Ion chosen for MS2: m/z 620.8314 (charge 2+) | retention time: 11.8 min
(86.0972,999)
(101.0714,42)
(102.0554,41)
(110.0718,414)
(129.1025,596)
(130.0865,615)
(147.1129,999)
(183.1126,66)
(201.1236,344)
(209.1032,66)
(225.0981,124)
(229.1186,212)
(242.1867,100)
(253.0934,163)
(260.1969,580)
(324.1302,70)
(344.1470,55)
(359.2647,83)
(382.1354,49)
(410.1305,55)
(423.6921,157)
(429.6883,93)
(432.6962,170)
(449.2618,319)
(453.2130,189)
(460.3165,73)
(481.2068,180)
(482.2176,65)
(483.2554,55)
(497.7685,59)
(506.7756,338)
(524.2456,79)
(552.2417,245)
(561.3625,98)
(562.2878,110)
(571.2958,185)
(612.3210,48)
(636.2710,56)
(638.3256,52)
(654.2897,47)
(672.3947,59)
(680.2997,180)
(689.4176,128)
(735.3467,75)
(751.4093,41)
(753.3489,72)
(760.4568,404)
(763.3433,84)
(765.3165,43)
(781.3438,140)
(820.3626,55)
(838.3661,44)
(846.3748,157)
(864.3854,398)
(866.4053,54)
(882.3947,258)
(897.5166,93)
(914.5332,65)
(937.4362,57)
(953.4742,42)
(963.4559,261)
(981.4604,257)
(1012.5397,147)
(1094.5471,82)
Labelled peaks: 147.1129 [y1 +K], 260.1969 [y2 +I], 359.2647 [y3 +V], 460.3165 [y4 +T], 561.3625 [y5 +T], 689.4176 [y6 +Q], 760.4568 [y7 +A], 897.5166 [y8 +H], 449.2618 [y8 2+], 1012.5397 [y9 +D], 506.7756 [y9 2+], 571.2958 [y10 2+ +E], 229.1186 [b2 +VE], 344.1470 [b3 +D], 481.2068 [b4 +H], 552.2417 [b5 +A], 680.2997 [b6 +Q], 781.3438 [b7 +T], 882.3947 [b8 +T], 981.4604 [b9 +V], 1094.5471 [b10 +I], 129.1025 [y1-H2O], 130.0865 [y1-NH3], 242.1867 [y2-H2O], 672.3947 [y6-NH3], 497.7685 [y9-H2O 2+], 562.2878 [y10-H2O 2+], 763.3433 [b7-H2O], 864.3854 [b8-H2O], 432.6962 [b8-H2O 2+], 963.4559 [b9-H2O], 201.1236 [a2], 453.2130 [a4], 524.2456 [a5], 753.3489 [a7], 953.4742 [a9], 612.3210 [precursor-NH3 2+], 209.1032 [HA internal], 225.0981 [DH-CO internal], 253.0934 [DH internal], 324.1302 [DHA internal], 382.1354 [EDH internal], 86.0972 [immonium L/I], 101.0714 [immonium Q], 102.0554 [immonium E], 110.0718 [immonium H]
Proposed peptides: {"VEDHAQTTVIK": 0.99}
Molecular formula: C53H89N15O19; Mass error: +1.9 ppm; Explained intensity: 89%; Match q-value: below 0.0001; Neutral mass: 1239.648 Da

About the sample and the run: The protease here was trypsin. Fragmentation = HCD.